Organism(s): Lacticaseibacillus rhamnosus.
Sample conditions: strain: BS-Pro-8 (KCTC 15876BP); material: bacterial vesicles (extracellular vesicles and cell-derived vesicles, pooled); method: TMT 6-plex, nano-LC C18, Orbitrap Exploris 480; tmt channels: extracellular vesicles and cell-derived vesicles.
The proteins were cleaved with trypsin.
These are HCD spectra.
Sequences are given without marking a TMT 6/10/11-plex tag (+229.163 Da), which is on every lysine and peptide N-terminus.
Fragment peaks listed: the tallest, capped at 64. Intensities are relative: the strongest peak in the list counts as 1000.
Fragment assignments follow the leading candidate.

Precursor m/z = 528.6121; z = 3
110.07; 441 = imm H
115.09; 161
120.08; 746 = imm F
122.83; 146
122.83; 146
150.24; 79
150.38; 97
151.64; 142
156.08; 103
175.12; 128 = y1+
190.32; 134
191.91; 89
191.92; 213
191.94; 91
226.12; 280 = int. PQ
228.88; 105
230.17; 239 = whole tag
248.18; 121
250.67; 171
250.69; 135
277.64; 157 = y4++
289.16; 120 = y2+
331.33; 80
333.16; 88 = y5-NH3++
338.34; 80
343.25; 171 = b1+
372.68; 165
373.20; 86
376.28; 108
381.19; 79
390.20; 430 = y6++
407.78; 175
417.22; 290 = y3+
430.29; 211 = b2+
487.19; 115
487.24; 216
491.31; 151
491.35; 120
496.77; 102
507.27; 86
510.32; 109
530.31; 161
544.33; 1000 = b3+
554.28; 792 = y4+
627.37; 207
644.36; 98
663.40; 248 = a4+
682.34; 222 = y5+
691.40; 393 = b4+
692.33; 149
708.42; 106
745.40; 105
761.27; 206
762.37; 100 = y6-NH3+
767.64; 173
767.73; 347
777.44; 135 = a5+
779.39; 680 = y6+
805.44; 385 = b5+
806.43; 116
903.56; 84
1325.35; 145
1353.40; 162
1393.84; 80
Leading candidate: ISNFNPQHQNR
Estimated confidence: 99%
Mods: only the fixed ones; Molecular formula: C65[13C]4H107N22[15N]O20; Calculated mass: 1582.8167 Da; Intensity explained: 56%; Observed mass: 1582.814 Da; Stretches of unproven order: none